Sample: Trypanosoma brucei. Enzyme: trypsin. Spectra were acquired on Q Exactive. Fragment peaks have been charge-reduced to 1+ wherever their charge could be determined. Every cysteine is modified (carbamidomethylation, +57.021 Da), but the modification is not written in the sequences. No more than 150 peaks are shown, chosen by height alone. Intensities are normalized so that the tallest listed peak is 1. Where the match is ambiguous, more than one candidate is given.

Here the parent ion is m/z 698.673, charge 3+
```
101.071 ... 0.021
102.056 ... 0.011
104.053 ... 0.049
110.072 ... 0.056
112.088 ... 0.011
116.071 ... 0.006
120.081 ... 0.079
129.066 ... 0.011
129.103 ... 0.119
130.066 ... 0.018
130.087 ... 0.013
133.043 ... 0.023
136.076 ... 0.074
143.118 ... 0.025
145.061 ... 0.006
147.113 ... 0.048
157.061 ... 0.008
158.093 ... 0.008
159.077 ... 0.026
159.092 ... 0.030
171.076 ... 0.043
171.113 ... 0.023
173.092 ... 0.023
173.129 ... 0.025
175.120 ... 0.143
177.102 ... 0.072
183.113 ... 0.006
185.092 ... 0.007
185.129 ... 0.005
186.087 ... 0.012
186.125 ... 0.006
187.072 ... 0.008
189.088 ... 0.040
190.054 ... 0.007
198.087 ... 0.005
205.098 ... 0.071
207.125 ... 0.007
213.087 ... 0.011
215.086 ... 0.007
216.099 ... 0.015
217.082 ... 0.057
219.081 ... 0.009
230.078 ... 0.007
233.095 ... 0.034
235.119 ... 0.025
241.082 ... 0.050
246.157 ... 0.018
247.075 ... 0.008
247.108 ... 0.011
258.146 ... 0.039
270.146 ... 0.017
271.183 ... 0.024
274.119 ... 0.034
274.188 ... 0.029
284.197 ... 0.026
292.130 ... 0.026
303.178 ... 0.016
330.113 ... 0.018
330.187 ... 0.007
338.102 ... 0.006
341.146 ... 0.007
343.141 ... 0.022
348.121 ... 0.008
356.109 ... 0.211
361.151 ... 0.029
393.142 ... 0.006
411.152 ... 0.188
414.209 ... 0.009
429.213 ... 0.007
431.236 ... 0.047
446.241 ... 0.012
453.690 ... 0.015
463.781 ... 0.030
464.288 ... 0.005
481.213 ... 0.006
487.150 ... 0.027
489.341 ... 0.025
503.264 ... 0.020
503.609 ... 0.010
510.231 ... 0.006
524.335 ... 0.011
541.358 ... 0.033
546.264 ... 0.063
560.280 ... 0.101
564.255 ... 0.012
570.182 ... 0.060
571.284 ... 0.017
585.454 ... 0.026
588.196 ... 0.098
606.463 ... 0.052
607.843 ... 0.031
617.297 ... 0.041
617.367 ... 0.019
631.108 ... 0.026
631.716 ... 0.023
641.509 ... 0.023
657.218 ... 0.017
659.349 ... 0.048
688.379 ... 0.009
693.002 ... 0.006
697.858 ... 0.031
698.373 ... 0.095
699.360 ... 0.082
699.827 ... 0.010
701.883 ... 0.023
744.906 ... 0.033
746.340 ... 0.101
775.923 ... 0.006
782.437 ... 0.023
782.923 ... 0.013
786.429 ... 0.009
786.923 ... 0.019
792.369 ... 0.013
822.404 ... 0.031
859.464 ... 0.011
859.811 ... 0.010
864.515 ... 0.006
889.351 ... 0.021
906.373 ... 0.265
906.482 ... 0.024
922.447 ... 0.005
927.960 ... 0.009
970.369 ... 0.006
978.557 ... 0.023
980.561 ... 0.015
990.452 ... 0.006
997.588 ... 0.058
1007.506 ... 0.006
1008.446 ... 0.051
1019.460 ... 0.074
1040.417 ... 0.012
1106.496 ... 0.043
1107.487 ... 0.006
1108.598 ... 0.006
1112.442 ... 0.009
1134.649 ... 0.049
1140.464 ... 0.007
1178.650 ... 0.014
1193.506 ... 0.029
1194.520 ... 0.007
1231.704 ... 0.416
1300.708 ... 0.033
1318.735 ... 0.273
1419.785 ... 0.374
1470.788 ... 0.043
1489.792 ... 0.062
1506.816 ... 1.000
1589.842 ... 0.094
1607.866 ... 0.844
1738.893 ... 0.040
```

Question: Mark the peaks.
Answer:
- imm. Q, 101.071
- imm. E, 102.056
- imm. M, 104.053
- imm. H, 110.072
- imm. R-NH3, 112.088
- AG internal, 129.066
- y1-NH3, 158.093
- TS-H2O internal, 171.076
- y1, 175.120
- SP internal, 185.092
- GQ internal, 186.087
- TS internal, 189.088
- PH-CO internal, 207.125
- a2, 213.087
- MT-H2O internal, 215.086
- DM-CO internal, 219.081
- MT internal, 233.095
- PH internal, 235.119
- b2, 241.082
- DM internal, 247.075
- y4²⁺, 271.183
- DMT-H2O internal, 330.113
- b3-H2O, 338.102
- DMT internal, 348.121
- b3, 356.109
- y8²⁺, 463.781
- b4, 487.150
- y4-NH3, 524.335
- y4, 541.358
- b5-H2O, 570.182
- b5, 588.196
- y11-NH3²⁺, 607.843
- b6-H2O, 657.218
- prec-NH3³⁺, 693.002
- y13-NH3²⁺, 701.883
- y14-H2O²⁺, 744.906
- y9-NH3, 980.561
- y9, 997.588
- y10, 1134.649
- y11, 1231.704
- y12, 1318.735
- y13, 1419.785
- y14-NH3, 1489.792
- y14, 1506.816
- y15-H2O, 1589.842
- y15, 1607.866
- y16, 1738.893

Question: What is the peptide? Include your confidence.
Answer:
#1 [Gln->pyro-Glu]-QEDMTSTSPHAGQTVPIRR (0.99)

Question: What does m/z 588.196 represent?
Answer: The ion b5 accounts for m/z 588.196: the first 5 residues (QEDMT), charge 1+.

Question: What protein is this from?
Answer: C2 NT-type domain-containing protein (Tb08.28F14.160, Q57W90), residues 1221 to 1239.